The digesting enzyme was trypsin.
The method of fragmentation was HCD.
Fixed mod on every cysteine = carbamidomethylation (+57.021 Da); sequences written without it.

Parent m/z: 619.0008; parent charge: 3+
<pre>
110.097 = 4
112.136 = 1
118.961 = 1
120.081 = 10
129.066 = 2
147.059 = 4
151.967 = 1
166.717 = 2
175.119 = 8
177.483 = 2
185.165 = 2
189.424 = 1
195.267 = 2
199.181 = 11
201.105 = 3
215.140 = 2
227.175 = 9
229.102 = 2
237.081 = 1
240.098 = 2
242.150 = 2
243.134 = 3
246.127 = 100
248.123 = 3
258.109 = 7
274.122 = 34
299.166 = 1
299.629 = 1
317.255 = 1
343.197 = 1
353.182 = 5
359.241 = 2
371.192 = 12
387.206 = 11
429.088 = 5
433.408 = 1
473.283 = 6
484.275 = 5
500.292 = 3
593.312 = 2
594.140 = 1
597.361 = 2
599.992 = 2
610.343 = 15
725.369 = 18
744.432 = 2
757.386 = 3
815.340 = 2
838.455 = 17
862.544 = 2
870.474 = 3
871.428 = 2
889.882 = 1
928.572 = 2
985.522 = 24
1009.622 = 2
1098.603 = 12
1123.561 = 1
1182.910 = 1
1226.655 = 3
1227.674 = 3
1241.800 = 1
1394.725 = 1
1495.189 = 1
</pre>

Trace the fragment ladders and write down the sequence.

Precursor: m/z 619.0008; charge: 3+; neutral mass: 1853.981 Da.

y fragments, read from the C-terminus, starting with one water and one proton (19.018):
y1 175.119: +156.101 = R
y3 359.241: +184.122 = a gap, perhaps A + L/I
y4 473.283: +114.042 = N
y5 610.343: +137.060 = H
y6 725.369: +115.026 = D
y7 838.455: +113.086 = L/I
y8 985.522: +147.067 = F
y9 1098.603: +113.081 = L/I
y10 1226.655: +128.052 = Q
Between the last y ion and the whole peptide (MH+): 628.33 = a gap, not read here

We read the b series from the N-terminus, starting from a proton (1.007):
b2 274.122: +273.115 = a gap, perhaps C(+57.02) + L/I, or S + W
b3 387.206: +113.084 = L/I
b4 500.292: +113.086 = L/I
b6 757.386: +257.094 = a gap, perhaps C(+57.02) + P, or E + Q
b7 870.474: +113.088 = L/I

From b 500.292, y 1226.655 and the neutral mass: 129.05 = E

Partial sequence: [273.115]LLEQLFLDHN[184.122]R. L is written for L/I.

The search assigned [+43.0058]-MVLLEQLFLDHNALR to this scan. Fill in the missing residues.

[+43.0058]-MV accounts for the 273.115 gap (calc. 273.115).
AL accounts for the 184.122 gap (calc. 184.121).
The whole peptide comes to 1853.982 Da, against 1853.981 measured.

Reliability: secure
Fragment assignments:
ion	m/z
y1	175.119
y3	359.241
y4	473.283
y5	610.343
y6	725.369
y7	838.455
y8	985.522
y9	1098.603
y10	1226.655
b2	274.122
b3	387.206
b4	500.292
b6	757.386
b7	870.474
y5-NH3	593.312
a1	147.059
a2	246.127
internal LL-CO	199.181
internal LE-CO	215.140
internal LL	227.175
internal EQ-H2O	240.098
internal QL	242.150
internal LE	243.134
internal EQ	258.109
internal LEQ-H2O	353.182
internal LEQ	371.192
internal LLEQ	484.275
imm F	120.081